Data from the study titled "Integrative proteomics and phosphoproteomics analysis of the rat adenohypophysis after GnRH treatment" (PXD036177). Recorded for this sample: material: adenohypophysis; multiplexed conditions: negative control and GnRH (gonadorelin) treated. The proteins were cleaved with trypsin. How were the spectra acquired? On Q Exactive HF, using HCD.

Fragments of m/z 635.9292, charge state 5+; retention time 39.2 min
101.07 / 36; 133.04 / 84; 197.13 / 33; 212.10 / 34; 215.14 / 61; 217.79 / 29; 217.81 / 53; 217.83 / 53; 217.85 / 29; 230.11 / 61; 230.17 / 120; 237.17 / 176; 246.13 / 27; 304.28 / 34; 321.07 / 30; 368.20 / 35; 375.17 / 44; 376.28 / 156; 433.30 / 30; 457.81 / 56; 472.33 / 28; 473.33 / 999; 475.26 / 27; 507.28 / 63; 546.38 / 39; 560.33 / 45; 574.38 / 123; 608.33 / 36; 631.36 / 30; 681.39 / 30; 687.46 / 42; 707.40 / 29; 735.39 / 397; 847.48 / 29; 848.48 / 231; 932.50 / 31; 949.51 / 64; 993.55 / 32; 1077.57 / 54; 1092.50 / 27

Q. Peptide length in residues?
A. It contains 21 residues.

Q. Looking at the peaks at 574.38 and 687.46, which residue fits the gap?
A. The gap equals 113.08 and corresponds to leucine or isoleucine (L/I), which has a residue mass of 113.08.

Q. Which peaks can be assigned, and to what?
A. 101.07: Imm-Q, 133.04: Imm-C(cam), 197.13: internal LT-H2O, 212.10: internal TQ-H2O, 215.14: internal LT, 230.11: internal TQ, 230.17: cleaved tag, 237.17: y2++, 321.07: internal C(+57.02)C(+57.02), 375.17: internal C(+57.02)LT, 376.28: y1, 473.33: y2, 507.28: b2, 560.33: internal SDK(+229.16), 574.38: y3, 608.33: a3, 631.36: internal SDK(+229.16)A, 687.46: y4, 707.40: a4, 735.39: b4, 847.48: y5, 848.48: b5, 932.50: b6-NH3, 949.51: b6, 1077.57: b7

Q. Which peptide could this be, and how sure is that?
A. (+229.16)-YNEVLTQC(+57.02)C(+57.02)TESDK(+229.16)AAC(+57.02)LTPK(+229.16)
How sure: confident

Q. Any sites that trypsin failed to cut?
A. Yes: after K14 (1 in all).

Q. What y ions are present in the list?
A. y1, y2, y3, y4 and y5.

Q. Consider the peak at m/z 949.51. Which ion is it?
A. It is b6 at m/z 949.51: the first 6 residues (YNEVLT), charge 1+.